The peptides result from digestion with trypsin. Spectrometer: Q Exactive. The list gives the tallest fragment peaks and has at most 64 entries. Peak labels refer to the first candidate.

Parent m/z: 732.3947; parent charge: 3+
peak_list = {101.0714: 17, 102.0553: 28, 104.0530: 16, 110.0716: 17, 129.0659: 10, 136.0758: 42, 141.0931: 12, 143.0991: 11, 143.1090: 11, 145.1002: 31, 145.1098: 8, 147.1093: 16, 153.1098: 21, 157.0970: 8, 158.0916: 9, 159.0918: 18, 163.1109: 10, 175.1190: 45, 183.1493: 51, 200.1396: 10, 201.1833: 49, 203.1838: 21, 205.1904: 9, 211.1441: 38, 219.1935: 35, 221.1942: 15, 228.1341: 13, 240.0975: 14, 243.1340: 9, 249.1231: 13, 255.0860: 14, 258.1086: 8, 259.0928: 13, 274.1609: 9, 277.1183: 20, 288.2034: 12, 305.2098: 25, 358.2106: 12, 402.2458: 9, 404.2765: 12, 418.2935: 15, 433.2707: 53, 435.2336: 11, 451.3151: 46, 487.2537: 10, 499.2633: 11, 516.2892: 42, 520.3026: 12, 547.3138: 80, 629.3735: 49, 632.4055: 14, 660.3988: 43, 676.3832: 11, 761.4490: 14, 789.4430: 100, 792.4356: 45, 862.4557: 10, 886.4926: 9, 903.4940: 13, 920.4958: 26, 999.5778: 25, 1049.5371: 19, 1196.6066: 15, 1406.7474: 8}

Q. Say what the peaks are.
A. 175.1190 y1, 288.2034 y2, 402.2458 y3, 516.2892 y4, 629.3735 y5, 792.4356 y6, 920.4958 y7, 1049.5371 y8, 1196.6066 y9, 1406.7474 y11, 433.2707 b1, 547.3138 b2, 660.3988 b3, 789.4430 b4, 886.4926 b5, 999.5778 b6, 158.0916 y1-NH3, 499.2633 y4-NH3, 632.4055 a3, 761.4490 a4, 183.1493 PL-CO internal, 200.1396 NL-CO internal, 211.1441 PL internal, 228.1341 NL internal, 240.0975 EQ-H2O internal, 243.1340 LE internal, 249.1231 FE-CO internal, 258.1086 EQ internal, 277.1183 FE internal, 358.2106 PLF internal, 487.2537 EPLF internal, 101.0714 imm. Q, 102.0553 imm. E, 136.0758 imm. Y

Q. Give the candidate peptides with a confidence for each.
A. [iTRAQ8plex]-QNLEPLFEQYINNLR (confident, 99%)